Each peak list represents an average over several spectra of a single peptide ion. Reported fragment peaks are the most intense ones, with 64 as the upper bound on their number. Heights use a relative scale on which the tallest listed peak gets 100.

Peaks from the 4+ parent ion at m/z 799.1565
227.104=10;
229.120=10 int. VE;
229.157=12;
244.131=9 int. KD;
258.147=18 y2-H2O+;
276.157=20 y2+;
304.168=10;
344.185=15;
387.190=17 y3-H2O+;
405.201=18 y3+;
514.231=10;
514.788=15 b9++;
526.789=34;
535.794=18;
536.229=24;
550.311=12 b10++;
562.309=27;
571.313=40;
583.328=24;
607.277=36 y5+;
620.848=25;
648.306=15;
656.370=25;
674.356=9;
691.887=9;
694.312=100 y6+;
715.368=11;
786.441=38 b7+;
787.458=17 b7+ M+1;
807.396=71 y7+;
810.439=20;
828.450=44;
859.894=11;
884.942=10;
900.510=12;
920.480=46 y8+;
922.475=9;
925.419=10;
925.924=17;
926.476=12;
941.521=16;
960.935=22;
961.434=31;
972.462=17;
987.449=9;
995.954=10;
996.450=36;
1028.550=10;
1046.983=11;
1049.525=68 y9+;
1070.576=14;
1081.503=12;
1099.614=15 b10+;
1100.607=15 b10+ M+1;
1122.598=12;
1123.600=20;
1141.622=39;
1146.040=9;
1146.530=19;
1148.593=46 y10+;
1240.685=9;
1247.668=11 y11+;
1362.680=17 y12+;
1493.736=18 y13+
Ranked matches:
1. SITKDQIIEAVAAM[+43.0058]SVMDVVELISAMEEK, probability 99%
Modifications: carbamylation on M14
Cleavages seen: 14 of 28
Source protein: Large ribosomal subunit protein bL12 (rplL, P0A7K2)
Protein positions: 2-30
Organism: Escherichia coli
Residues the ladder does not order: S1-I7, I8-E9, V11-V16, A25-M26, E28-K29

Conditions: The material is from Escherichia coli. Fragmentation = HCD.